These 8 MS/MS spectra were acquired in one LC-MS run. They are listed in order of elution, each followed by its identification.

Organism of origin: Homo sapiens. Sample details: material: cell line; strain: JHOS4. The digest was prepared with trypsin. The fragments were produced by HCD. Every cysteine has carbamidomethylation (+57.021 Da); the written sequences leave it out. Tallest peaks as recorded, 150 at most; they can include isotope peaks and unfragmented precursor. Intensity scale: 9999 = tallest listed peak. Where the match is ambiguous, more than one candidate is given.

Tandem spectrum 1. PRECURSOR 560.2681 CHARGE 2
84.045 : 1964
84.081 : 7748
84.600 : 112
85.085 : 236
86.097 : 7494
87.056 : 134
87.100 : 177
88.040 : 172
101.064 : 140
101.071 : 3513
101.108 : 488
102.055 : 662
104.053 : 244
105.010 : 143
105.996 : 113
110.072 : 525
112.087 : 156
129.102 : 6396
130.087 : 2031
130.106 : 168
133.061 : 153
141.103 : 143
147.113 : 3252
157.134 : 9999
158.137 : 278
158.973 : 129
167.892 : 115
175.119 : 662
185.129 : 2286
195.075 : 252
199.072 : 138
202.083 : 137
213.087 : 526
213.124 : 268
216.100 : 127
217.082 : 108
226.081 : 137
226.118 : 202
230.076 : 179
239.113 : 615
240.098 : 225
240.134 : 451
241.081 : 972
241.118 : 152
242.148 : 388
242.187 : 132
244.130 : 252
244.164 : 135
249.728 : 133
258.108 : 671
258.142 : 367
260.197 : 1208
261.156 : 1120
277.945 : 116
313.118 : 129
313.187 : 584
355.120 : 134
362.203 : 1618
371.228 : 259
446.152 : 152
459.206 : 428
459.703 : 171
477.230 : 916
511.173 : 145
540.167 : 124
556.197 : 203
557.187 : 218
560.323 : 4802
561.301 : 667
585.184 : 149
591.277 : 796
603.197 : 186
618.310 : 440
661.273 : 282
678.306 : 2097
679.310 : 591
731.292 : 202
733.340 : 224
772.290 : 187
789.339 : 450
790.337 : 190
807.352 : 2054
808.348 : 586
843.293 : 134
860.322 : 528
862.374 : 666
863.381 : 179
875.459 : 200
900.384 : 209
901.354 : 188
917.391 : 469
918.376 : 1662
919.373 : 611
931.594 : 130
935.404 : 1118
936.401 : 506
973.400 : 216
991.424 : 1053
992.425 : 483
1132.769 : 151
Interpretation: AIQESNDTNK, very strong, 99%
PTMs: none | Formula: C44H74N14O20 | Protein match: UPF0729 protein C18orf32 (C18orf32, Q8TCD1) | Taxon: Homo sapiens
Fragment ions: 84.045 E-H2O immonium, 84.081 K-NH3 immonium, 85.085 K-NH3 immonium isotope, 86.097 L/I immonium, 87.056 N immonium, 87.100 L/I immonium isotope, 88.040 D immonium, 101.071 Q immonium, 101.108 K immonium, 102.055 E immonium, 129.102 y1-H2O+, 130.087 y1-NH3+, 130.106 y1-H2O+ isotope, 147.113 y1+, 157.134 a2+, 158.137 a2+ isotope, 185.129 b2+, 199.072 int. ES-H2O, 202.083 int. SN, 216.100 int. TN, 217.082 int. ES, 230.076 int. ND, 240.098 int. QE-H2O, 242.148 int. IQ, 244.130 y2-NH3+, 258.108 int. QE, 261.156 y2+, 313.187 b3+, 362.203 y3+, 446.152 int. ESND, 459.206 y8-H2O++, 477.230 y4+, 591.277 y5+, 678.306 y6+, 679.310 y6+ isotope, 789.339 y7-H2O+, 790.337 y7-H2O+ isotope, 807.352 y7+, 808.348 y7+ isotope, 917.391 y8-H2O+, 918.376 y8-NH3+, 919.373 y8-NH3+ isotope, 935.404 y8+, 936.401 y8+ isotope

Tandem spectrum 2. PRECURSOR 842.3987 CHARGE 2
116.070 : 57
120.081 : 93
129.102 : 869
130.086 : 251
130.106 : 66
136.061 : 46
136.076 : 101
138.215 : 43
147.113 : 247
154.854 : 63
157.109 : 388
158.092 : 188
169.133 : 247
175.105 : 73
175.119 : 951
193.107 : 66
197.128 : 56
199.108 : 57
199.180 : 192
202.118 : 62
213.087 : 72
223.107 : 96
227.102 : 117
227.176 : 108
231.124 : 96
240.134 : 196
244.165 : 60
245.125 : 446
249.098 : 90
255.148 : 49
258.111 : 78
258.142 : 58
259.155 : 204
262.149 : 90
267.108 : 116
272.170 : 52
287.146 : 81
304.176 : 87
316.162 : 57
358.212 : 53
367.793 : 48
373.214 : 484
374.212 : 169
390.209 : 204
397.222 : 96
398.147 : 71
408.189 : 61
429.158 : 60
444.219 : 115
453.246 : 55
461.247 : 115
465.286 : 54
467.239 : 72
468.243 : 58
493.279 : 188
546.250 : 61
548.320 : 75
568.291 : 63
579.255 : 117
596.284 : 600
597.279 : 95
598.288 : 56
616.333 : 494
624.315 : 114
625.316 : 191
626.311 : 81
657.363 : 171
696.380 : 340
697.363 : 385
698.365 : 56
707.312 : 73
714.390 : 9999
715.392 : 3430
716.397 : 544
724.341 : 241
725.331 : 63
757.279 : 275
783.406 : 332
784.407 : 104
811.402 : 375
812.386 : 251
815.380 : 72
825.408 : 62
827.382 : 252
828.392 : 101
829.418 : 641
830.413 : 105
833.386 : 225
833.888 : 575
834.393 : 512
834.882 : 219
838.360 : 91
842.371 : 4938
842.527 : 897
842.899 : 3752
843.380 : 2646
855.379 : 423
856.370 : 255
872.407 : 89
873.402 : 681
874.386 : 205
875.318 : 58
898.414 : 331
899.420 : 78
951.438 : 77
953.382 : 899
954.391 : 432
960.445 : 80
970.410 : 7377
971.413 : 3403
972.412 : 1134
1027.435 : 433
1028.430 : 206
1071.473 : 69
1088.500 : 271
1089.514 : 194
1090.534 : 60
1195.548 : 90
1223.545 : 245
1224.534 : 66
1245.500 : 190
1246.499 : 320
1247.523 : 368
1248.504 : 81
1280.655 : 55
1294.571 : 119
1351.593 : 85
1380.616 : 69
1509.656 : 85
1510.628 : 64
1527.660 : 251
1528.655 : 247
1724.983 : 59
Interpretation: RFYEQMN[Deamidated]GPVAGASR, very strong, 99%
PTMs: deamidation on N7 | Formula: C72H110N22O23S | Protein match: Elongation factor 1-delta (EEF1D, P29692) | Taxon: Homo sapiens
Fragment ions: 120.081 F immonium, 136.076 Y immonium, 157.109 y1-H2O+, 158.092 y1-NH3+, 169.133 int. PV-CO, 175.119 y1+, 197.128 int. PV, 245.125 y2-NH3+, 262.149 y2+, 287.146 b2-NH3+, 304.176 b2+, 316.162 y3-NH3+, 390.209 y4+, 444.219 y5-NH3+, 461.247 y5+, 467.239 b3+, 568.291 a4+, 579.255 b4-NH3+, 596.284 b4+, 657.363 y7+, 696.380 y8-H2O+, 697.363 y8-NH3+, 698.365 y8-NH3+ isotope, 707.312 b5-NH3+, 714.390 y8+, 715.392 y8+ isotope, 716.397 y8+ 2nd isotope, 724.341 b5+, 811.402 y9-H2O+, 812.386 y9-NH3+, 827.382 a6+, 828.392 a6+ isotope, 829.418 y9+, 833.386 precursor-H2O++, 833.888 precursor-NH3++, 834.393 precursor-NH3++ isotope, 838.360 b6-NH3+, 855.379 b6+, 953.382 b7-NH3+, 954.391 b7-NH3+ isotope, 960.445 y10+, 970.410 b7+, 971.413 b7+ isotope, 972.412 b7+ 2nd isotope, 1027.435 b8+, 1028.430 b8+ isotope, 1071.473 y11-NH3+, 1088.500 y11+, 1195.548 a10+, 1223.545 b10+, 1294.571 b11+, 1351.593 b12+, 1380.616 y13+, 1509.656 b14+

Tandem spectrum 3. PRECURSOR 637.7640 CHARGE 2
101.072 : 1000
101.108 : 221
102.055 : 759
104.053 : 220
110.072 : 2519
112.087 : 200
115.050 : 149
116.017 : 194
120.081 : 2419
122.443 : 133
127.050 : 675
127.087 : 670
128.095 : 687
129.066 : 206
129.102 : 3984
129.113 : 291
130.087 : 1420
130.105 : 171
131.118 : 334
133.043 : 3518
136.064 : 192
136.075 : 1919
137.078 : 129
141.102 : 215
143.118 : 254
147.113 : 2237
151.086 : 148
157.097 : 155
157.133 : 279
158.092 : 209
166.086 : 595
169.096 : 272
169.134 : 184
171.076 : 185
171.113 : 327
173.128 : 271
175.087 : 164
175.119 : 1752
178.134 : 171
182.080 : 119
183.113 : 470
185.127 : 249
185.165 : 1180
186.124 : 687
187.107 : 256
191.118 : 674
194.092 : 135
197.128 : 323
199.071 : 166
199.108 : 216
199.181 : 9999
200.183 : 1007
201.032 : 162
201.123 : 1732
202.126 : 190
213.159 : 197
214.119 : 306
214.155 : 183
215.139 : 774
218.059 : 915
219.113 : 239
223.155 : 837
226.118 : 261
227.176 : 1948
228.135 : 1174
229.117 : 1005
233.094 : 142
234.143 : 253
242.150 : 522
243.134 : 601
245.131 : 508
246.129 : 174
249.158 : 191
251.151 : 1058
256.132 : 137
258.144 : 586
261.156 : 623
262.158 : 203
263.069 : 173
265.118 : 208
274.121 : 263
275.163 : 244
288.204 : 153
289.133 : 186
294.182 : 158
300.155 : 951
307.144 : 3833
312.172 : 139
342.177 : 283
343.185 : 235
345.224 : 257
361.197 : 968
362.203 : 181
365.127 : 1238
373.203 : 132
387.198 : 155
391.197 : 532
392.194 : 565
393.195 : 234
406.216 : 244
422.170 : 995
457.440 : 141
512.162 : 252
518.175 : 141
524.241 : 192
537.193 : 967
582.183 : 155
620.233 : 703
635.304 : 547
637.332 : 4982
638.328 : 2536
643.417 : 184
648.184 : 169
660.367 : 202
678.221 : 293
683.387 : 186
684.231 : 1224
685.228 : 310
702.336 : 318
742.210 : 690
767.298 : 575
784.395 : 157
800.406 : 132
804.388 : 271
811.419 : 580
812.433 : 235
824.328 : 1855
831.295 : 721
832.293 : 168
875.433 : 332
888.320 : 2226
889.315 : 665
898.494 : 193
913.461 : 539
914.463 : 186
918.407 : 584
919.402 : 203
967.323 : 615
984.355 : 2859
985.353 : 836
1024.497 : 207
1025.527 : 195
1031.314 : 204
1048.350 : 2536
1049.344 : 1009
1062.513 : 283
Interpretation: LICGFM[Oxidation]DDCK, very strong, 99%
PTMs: oxidation on M6 | Formula: C52H83N13O18S3 | Protein match: Golgi apparatus protein 1 (GLG1, Q92896) | Taxon: Homo sapiens
Fragment ions: 101.108 K immonium, 104.053 M immonium, 120.081 F immonium, 129.102 y1-H2O+, 130.087 y1-NH3+, 130.105 y1-H2O+ isotope, 133.043 C(cam) immonium, 147.113 y1+, 199.181 a2+, 200.183 a2+ isotope, 227.176 b2+, 289.133 y2-H2O+, 307.144 y2+, 365.127 int. CGF, 387.198 b3+, 422.170 y3+, 512.162 int. CGFM[Oxidation], 537.193 y4+, 620.233 y5-CH4SO+, 684.231 y5+, 685.228 y5+ isotope, 767.298 y6-CH4SO+, 824.328 y7-CH4SO+, 831.295 y6+, 832.293 y6+ isotope, 888.320 y7+, 984.355 y8-CH4SO+, 985.353 y8-CH4SO+ isotope, 1031.314 y8-NH3+, 1048.350 y8+

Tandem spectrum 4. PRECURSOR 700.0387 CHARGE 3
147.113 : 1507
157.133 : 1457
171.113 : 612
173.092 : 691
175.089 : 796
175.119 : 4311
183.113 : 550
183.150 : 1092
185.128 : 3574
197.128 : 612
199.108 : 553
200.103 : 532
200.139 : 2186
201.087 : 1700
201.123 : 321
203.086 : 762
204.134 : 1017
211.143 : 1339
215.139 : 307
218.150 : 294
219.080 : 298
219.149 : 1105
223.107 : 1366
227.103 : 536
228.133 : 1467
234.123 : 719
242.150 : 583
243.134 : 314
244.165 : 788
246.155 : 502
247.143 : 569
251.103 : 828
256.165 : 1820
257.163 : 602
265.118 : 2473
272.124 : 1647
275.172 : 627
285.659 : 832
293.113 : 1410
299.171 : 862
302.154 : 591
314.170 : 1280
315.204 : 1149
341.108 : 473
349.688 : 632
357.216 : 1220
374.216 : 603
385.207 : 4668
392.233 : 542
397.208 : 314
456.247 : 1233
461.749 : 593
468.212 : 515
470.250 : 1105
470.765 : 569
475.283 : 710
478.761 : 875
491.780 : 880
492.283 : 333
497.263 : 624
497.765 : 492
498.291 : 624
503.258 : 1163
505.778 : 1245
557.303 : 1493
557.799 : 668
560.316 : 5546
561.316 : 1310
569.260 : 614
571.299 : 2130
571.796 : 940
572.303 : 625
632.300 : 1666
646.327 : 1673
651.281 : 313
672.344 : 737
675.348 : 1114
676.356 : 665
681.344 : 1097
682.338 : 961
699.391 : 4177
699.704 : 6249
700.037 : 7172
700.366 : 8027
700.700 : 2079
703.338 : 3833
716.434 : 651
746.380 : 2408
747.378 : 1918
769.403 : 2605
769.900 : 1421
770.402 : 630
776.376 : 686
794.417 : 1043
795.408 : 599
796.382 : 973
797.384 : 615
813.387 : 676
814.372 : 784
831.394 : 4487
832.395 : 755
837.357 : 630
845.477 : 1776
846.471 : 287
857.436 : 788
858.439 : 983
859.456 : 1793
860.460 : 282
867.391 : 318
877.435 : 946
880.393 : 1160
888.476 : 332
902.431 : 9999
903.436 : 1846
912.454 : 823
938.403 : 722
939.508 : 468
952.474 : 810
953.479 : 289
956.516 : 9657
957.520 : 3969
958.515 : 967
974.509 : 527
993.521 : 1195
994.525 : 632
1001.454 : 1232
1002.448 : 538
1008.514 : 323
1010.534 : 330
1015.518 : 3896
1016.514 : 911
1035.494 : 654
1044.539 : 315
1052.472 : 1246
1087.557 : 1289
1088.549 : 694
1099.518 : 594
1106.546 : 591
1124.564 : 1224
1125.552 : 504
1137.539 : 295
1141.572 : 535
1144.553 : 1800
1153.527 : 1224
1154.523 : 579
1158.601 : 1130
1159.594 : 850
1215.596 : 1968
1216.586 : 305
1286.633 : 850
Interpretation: RRQEQIQAMPLADSQAVR via the M+1 peak, strong, 90%
PTMs: none | Formula: C86H149N31O28S | Protein match: Plectin (PLEC, Q15149) | Taxon: Homo sapiens
Fragment ions: 175.119 y1+, 257.163 y2-NH3+, 285.659 b4++, 299.171 int. QAV, 349.688 b5++, 397.208 int. PLAD, 461.749 b7-NH3++, 470.250 y9-NH3++, 478.761 y9++, 497.263 b8-NH3++, 497.765 b8-NH3++ isotope, 505.778 b8++, 560.316 y5+, 561.316 y5+ isotope, 571.299 b9++, 571.796 b9++ isotope, 572.303 b9++ 2nd isotope, 675.348 y6+, 676.356 y6+ isotope, 681.344 b5-NH3+, 699.704 precursor+++, 700.037 precursor+++ isotope, 700.366 precursor+++ 2nd isotope, 700.700 precursor+++ 3rd isotope, 746.380 y7+, 747.378 y7+ isotope, 769.403 b13++, 769.900 b13++ isotope, 770.402 b13++ 2nd isotope, 859.456 y8+, 860.460 y8+ isotope, 912.454 b16++, 939.508 b7+, 956.516 y9+, 957.520 y9+ isotope, 993.521 b8-NH3+, 994.525 b8-NH3+ isotope, 1087.557 y10+, 1124.564 b9-NH3+, 1158.601 y11+, 1159.594 y11+ isotope

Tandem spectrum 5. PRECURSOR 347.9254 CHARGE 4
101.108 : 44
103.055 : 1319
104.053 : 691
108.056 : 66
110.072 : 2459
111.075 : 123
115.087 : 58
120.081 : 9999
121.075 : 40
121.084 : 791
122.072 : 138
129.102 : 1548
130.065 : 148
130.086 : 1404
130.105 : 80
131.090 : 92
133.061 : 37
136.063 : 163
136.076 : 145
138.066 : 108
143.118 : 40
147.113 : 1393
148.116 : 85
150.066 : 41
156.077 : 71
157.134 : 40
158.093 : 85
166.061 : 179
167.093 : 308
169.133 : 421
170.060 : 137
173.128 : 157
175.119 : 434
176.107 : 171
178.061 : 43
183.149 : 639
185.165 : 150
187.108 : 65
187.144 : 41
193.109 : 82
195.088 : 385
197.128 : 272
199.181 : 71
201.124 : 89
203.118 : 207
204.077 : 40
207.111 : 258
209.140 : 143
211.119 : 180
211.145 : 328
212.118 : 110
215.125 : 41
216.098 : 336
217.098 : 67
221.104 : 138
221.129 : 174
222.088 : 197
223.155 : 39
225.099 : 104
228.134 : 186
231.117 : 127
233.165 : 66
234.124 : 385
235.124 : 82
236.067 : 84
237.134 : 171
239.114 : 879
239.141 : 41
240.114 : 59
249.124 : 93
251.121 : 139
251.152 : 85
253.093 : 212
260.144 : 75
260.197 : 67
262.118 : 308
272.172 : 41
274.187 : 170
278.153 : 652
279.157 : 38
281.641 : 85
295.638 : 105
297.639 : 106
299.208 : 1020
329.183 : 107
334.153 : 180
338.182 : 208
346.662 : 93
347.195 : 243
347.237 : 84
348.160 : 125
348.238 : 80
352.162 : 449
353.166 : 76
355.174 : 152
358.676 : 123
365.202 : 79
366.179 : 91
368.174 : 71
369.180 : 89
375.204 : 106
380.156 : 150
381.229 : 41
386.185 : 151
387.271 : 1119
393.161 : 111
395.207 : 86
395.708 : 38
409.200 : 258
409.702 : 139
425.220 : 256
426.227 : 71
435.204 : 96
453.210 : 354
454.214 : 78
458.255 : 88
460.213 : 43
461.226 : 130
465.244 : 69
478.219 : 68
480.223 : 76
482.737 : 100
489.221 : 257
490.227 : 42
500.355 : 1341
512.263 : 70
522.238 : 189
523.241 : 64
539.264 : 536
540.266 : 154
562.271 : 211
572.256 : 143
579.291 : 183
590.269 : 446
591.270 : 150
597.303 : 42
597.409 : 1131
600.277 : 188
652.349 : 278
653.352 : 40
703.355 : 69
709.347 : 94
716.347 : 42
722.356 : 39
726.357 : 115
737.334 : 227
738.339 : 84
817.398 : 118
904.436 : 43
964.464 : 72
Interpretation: FTHVDHINFMK, very strong, 99%
PTMs: none | Formula: C64H93N17O16S | Protein match: FAST kinase domain-containing protein 5, mitochondrial (FASTKD5, Q7L8L6) | Taxon: Homo sapiens
Fragment ions: 101.108 K immonium, 104.053 M immonium, 110.072 H immonium, 111.075 H immonium isotope, 120.081 F immonium, 121.084 F immonium isotope, 129.102 y1-H2O+, 130.086 y1-NH3+, 130.105 y1-H2O+ isotope, 131.090 y1-NH3+ isotope, 147.113 y1+, 148.116 y1+ isotope, 209.140 int. HV-CO, 211.119 int. TH-CO, 221.104 int. TH-H2O, 221.129 a2+, 223.155 int. HI-CO, 225.099 int. DH-CO, 228.134 int. IN, 234.124 b4-H2O++, 237.134 int. HV, 239.114 int. TH, 249.124 b2+, 251.152 int. HI, 253.093 int. DH, 260.144 y2-H2O+, 262.118 int. NF, 278.153 y2+, 279.157 y2+ isotope, 338.182 int. THV, 352.162 int. HVD, 353.166 int. HVD isotope, 366.179 int. DHI, 368.174 b3-H2O+, 375.204 int. INF, 386.185 b3+, 393.161 int. NFM, 395.207 y6++, 395.708 y6++ isotope, 425.220 y3+, 426.227 y3+ isotope, 453.210 int. THVD, 454.214 int. THVD isotope, 465.244 int. VDHI, 480.223 int. DHIN, 482.737 b8++, 489.221 int. HVDH, 490.227 int. HVDH isotope, 512.263 int. HINF, 522.238 y4-NH3+, 523.241 y4-NH3+ isotope, 539.264 y4+, 540.266 y4+ isotope, 562.271 y9-NH3++, 600.277 b5+, 652.349 y5+, 653.352 y5+ isotope, 709.347 a6+, 737.334 b6+, 738.339 b6+ isotope, 904.436 y7+, 964.464 b8+

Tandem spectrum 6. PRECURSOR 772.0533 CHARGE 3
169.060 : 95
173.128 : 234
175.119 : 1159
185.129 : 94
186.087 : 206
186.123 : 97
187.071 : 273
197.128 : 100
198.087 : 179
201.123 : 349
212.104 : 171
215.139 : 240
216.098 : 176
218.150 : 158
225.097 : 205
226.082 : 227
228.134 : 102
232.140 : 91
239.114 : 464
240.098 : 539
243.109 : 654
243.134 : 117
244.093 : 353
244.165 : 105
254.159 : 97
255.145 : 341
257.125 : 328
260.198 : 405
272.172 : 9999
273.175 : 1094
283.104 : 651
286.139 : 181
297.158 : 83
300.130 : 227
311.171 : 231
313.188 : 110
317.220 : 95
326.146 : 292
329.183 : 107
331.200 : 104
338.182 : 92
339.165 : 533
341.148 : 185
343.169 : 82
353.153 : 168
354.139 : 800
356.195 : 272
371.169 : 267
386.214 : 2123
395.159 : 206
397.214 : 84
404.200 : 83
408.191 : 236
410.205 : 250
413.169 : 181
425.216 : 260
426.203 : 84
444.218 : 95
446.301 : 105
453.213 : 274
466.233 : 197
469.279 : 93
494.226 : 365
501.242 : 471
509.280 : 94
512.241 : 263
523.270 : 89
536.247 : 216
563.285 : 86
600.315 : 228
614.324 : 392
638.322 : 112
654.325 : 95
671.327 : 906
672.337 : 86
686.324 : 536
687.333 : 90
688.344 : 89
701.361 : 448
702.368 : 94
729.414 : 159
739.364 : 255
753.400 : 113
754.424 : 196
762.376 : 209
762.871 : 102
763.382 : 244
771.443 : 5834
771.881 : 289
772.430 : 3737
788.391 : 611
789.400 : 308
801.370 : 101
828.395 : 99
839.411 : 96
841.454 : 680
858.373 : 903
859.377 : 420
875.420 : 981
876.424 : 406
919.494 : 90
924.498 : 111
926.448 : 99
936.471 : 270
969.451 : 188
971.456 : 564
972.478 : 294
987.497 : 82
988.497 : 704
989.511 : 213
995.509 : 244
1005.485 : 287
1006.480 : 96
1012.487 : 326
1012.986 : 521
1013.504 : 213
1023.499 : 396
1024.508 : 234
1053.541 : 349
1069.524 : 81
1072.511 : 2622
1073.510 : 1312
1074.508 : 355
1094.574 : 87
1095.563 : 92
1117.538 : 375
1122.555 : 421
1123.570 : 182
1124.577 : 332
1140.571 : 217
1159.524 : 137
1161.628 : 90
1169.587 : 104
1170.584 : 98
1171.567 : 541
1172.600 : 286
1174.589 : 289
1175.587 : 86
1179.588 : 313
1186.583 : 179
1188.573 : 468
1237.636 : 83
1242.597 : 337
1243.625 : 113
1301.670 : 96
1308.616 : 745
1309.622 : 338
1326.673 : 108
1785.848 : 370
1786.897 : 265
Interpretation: QQTSSRPPASVGELSSSGLGDPR via the M+1 peak, strong, 90%
PTMs: none | Formula: C94H157N31O37 | Protein match: Zinc finger CCCH domain-containing protein 4 (ZC3H4, Q9UPT8) | Taxon: Homo sapiens
Fragment ions: 169.060 int. GE-H2O, 173.128 int. LS-CO, 175.119 y1+, 187.071 int. GE, 201.123 int. LS, 215.139 int. EL-CO, 228.134 int. GLG, 239.114 b2-H2O+, 240.098 b2-NH3+, 243.134 int. EL, 254.159 y2-H2O+, 255.145 y2-NH3+, 257.125 b2+, 272.172 y2+, 273.175 y2+ isotope, 286.139 int. VGE, 341.148 b3-NH3+, 426.203 y4-H2O+, 444.218 y4+, 512.241 b10-NH3++, 614.324 y6+, 654.325 b13-H2O++, 701.361 y7+, 702.368 y7+ isotope, 763.382 b15++, 788.391 y8+, 789.400 y8+ isotope, 875.420 y9+, 876.424 y9+ isotope, 926.448 b19-H2O++, 988.497 y10+, 1012.487 b21-H2O++, 1012.986 b21-NH3++, 1023.499 b10-NH3+, 1024.508 b10-NH3+ isotope, 1117.538 y11+, 1122.555 b11-NH3+, 1174.589 y12+, 1175.587 y12+ isotope, 1179.588 b12-NH3+, 1308.616 b13-NH3+, 1309.622 b13-NH3+ isotope

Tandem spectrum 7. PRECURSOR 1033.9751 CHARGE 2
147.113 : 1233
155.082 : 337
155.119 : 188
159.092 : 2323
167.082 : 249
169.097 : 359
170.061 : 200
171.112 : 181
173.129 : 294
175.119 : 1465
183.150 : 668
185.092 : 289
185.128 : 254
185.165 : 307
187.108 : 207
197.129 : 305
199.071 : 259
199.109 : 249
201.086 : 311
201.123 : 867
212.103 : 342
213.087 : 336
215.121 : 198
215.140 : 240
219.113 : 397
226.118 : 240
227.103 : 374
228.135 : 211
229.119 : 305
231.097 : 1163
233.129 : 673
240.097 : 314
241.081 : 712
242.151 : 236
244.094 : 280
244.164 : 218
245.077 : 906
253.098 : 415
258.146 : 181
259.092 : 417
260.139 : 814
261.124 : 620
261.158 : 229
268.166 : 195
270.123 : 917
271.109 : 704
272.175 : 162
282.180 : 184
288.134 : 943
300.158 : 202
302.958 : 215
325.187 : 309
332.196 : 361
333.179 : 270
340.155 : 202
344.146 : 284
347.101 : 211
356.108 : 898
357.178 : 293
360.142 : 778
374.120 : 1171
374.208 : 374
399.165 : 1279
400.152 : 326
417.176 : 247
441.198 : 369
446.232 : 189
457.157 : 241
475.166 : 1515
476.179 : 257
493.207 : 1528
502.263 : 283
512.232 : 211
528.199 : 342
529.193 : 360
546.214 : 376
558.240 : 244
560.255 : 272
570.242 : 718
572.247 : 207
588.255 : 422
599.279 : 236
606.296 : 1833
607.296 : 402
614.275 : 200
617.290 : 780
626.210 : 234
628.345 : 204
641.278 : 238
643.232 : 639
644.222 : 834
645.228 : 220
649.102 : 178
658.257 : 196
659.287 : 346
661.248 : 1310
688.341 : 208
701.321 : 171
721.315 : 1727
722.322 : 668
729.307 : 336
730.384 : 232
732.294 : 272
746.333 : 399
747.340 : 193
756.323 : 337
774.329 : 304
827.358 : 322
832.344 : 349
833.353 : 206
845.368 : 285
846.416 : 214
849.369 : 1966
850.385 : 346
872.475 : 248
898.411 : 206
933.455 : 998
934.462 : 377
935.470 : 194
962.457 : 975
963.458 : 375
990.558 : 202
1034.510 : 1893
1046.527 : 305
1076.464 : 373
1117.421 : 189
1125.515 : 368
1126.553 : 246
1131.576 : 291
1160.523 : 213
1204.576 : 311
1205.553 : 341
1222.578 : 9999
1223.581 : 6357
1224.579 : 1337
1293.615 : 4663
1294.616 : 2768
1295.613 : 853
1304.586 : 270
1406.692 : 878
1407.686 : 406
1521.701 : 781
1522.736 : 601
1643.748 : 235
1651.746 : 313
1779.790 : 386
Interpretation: WTEEDIAPYIQDLCGEK, very strong, 99%
PTMs: only the fixed ones | Formula: C91H135N21O32S | Protein match: Sister chromatid cohesion protein DCC1 (DSCC1, Q9BVC3) | Taxon: Homo sapiens
Fragment ions: 147.113 y1+, 159.092 W immonium, 169.097 int. AP, 185.128 int. IA, 201.123 int. DI-CO, 213.087 int. TE-H2O, 229.119 int. DI, 231.097 int. TE, 233.129 int. PY-CO, 241.081 int. EE-H2O, 242.151 int. IQ, 244.094 int. QD, 245.077 int. ED, 258.146 y2-H2O+, 259.092 int. EE, 260.139 a2+, 261.124 int. PY, 270.123 b2-H2O+, 282.180 int. IAP, 288.134 b2+, 300.158 int. DIA, 333.179 y3+, 347.101 int. CGE, 356.108 int. EED-H2O, 357.178 int. IQD, 360.142 int. TEE, 374.120 int. EED, 374.208 int. PYI, 399.165 b3-H2O+, 417.176 b3+, 475.166 int. TEED, 476.179 y4-NH3+, 493.207 y4+, 502.263 int. PYIQ, 528.199 b4-H2O+, 546.214 b4+, 606.296 y5+, 607.296 y5+ isotope, 617.290 int. PYIQD, 643.232 b5-H2O+, 661.248 b5+, 721.315 y6+, 722.322 y6+ isotope, 746.333 a6+, 747.340 a6+ isotope, 756.323 b6-H2O+, 774.329 b6+, 827.358 b7-H2O+, 832.344 y7-NH3+, 833.353 y7-NH3+ isotope, 845.368 b7+, 849.369 y7+, 962.457 y8+, 963.458 y8+ isotope, 1125.515 y9+, 1204.576 y10-H2O+, 1205.553 y10-NH3+, 1222.578 y10+, 1223.581 y10+ isotope, 1224.579 y10+ 2nd isotope, 1293.615 y11+, 1294.616 y11+ isotope, 1295.613 y11+ 2nd isotope, 1406.692 y12+, 1407.686 y12+ isotope, 1521.701 y13+, 1779.790 y15+

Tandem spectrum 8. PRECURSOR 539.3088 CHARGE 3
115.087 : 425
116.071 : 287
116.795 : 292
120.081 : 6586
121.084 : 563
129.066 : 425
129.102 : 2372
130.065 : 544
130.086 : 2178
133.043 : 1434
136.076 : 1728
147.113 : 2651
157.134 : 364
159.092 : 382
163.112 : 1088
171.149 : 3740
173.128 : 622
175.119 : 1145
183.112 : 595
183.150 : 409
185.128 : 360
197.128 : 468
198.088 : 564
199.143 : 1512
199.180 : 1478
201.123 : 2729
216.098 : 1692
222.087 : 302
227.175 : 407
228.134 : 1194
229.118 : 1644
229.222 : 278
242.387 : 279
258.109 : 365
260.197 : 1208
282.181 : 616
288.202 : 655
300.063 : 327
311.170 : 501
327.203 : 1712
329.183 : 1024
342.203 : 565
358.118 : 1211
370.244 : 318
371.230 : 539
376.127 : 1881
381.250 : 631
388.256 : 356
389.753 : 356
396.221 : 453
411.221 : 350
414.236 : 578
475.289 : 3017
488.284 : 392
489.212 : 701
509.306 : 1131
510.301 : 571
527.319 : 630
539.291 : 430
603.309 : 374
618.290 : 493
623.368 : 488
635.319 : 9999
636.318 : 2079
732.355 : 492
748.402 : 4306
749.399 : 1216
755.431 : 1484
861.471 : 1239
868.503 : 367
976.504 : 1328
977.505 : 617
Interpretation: VVQSLLDLLCSQLK, very strong, 99%
PTMs: only the fixed ones | Formula: C71H126N18O22S | Protein match: Probable E3 ubiquitin-protein ligase HERC1 (HERC1, Q15751) | Taxon: Homo sapiens
Fragment ions: 129.102 y1-H2O+, 130.086 y1-NH3+, 133.043 C(cam) immonium, 147.113 y1+, 171.149 a2+, 173.128 int. SL-CO, 183.112 int. SL-H2O, 198.088 int. QS-H2O, 199.143 b2+, 199.180 int. LL-CO, 201.123 int. SL, 216.098 int. QS, 227.175 int. LL, 228.134 int. VQ, 229.118 int. LD, 260.197 y2+, 311.170 int. QSL-H2O, 327.203 b3+, 329.183 int. QSL, 342.203 int. LLD, 358.118 int. CSQ-H2O, 370.244 y3-H2O+, 371.230 y3-NH3+, 376.127 int. CSQ, 388.256 y3+, 396.221 b4-H2O+, 414.236 b4+, 475.289 y4+, 489.212 int. LCSQ, 509.306 b5-H2O+, 527.319 b5+, 618.290 y5-NH3+, 635.319 y5+, 636.318 y5+ isotope, 748.402 y6+, 749.399 y6+ isotope, 755.431 b7+, 976.504 y8+, 977.505 y8+ isotope